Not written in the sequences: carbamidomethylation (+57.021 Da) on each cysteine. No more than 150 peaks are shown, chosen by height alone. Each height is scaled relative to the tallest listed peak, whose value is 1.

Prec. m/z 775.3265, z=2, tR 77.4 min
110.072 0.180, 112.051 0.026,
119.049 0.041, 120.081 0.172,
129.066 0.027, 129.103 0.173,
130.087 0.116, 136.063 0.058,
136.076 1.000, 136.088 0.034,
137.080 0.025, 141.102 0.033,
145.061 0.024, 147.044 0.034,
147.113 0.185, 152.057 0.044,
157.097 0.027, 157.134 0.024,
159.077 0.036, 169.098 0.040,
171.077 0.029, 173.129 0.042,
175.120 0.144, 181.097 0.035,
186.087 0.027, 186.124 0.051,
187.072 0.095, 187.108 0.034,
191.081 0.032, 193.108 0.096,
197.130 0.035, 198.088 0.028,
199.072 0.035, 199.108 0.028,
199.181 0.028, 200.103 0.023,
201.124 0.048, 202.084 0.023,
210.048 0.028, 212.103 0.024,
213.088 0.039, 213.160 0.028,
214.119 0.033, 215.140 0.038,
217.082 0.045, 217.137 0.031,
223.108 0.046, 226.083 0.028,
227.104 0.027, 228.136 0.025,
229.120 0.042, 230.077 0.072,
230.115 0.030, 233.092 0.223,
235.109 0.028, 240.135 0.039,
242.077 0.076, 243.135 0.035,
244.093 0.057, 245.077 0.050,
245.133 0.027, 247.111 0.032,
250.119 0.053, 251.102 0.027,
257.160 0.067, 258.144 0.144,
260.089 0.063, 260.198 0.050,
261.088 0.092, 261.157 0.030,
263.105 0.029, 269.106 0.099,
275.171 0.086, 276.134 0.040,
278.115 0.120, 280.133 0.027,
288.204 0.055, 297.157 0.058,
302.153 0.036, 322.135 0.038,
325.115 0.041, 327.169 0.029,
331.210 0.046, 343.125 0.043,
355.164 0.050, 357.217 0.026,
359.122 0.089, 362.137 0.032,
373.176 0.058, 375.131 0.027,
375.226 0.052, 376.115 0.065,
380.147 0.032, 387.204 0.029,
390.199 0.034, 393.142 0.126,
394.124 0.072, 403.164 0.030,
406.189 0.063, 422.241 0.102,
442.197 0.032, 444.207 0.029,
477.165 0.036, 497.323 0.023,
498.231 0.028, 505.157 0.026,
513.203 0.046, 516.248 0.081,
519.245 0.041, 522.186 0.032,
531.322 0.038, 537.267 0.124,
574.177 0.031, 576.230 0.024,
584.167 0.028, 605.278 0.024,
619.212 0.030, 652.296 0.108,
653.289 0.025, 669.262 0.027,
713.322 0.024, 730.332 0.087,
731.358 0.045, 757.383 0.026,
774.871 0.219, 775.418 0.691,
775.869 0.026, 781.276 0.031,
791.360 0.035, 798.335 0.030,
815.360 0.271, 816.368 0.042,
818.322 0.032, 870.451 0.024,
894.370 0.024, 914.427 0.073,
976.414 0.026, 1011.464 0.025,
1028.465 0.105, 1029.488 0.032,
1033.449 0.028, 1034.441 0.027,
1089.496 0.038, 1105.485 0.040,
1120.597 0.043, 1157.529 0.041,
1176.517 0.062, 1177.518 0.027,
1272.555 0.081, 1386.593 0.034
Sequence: YNDENVYDDFQK (99%)
Precursor mass error: +1.0 ppm
Intensity explained: 43%
Backbone bonds with an ion: 11 of 11
From protein: RSD-2 domain-containing protein (rsd-2, Q9XUE3)
Location: 848-859
Measured neutral mass: 1548.638 Da
Order taken from the database: none
What each peak is: 120.081 imm. F; 129.103 y1-H2O; 130.087 y1-NH3; 136.076 imm. Y; 137.080 imm. Y+i; 147.113 y1; 186.124 int NV-CO; 202.084 int ND-CO; 214.119 int NV; 217.082 int DE-CO; 226.083 int EN-H2O; 230.077 int ND; 235.109 int DF-CO; 244.093 int EN; 245.077 int DE; 250.119 a2; 257.160 y2-H2O; 258.144 y2-NH3; 261.088 b2-NH3; 263.105 int DF; 275.171 y2; 276.134 int FQ; 278.115 b2; 359.122 int NDE; 375.131 b3-H2O; 376.115 b3-NH3; 393.142 b3; 394.124 int YDD; 422.241 y3; 505.157 b4-NH3; 522.186 b4; 537.267 y4; 652.296 y5; 798.335 y6-NH3; 815.360 y6; 816.368 y6+i; 914.427 y7; 1028.465 y8; 1157.529 y9; 1272.555 y10; 1386.593 y11

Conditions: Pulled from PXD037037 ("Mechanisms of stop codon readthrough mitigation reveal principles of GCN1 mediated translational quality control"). Species in the dataset: Caenorhabditis elegans and Homo sapiens. Digest: trypsin. MS/MS on Q Exactive HF, fragmentation by HCD.